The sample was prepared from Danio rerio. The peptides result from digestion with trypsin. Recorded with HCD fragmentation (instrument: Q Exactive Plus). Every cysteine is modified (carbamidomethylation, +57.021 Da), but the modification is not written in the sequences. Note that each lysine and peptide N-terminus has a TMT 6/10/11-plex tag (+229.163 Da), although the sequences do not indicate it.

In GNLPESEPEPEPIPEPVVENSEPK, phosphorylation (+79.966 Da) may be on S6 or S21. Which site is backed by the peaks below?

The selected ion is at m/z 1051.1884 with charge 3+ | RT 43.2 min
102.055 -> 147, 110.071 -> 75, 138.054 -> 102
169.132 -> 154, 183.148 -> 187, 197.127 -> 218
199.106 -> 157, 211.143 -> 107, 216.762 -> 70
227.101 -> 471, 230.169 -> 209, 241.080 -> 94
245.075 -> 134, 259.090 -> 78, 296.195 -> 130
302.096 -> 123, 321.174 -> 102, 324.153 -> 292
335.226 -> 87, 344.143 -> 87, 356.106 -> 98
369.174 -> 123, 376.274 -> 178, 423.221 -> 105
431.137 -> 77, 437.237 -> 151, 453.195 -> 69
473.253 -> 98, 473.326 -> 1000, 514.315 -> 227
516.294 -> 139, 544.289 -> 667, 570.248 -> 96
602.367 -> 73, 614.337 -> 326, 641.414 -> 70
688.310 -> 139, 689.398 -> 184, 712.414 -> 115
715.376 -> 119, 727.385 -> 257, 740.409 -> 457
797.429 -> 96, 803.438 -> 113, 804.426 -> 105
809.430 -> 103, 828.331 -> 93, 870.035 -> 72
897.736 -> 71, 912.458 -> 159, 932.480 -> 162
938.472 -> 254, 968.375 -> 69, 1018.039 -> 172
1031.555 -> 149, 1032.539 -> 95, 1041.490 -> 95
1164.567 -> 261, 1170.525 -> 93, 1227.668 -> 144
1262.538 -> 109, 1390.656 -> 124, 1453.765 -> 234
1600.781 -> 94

Take y9(2+) at 614.337, y11(2+) at 727.385 and y11 at 1453.765: this evidence fits S6 and not S21. S6 carries the modification: GNLPES(+79.97)EPEPEPIPEPVVENSEPK.

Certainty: 99%
Fragment annotation:
- 376.274: y1 +K
- 473.326: y2 +P
- 602.367: y3 +E
- 689.398: y4 +S
- 803.438: y5 +N
- 932.480: y6 +E
- 1031.555: y7 +V
- 1227.668: y9 +PV
- 614.337: y9(2+)
- 1453.765: y11 +PE
- 727.385: y11(2+)
- 514.315: b3 +GNL
- 740.409: b5 +PE
- 1262.538: b9
- 809.430: b6-98
- 938.472: b7-98
- 1164.567: b9-98
- 1390.656: b11-98
- 1600.781: b13-98
- 712.414: a5
- 169.132: int(PV-28)
- 183.148: int(LP-28)
- 197.127: int(PV)
- 199.106: int(PE-28)
- 211.143: int(LP)
- 227.101: int(PE)
- 296.195: int(PVV)
- 324.153: int(PEP)
- 423.221: int(PEPV)
- 437.237: int(PEPI)
- 453.195: int(EPEP)
- 102.055: imm E
- 230.169: cleaved tag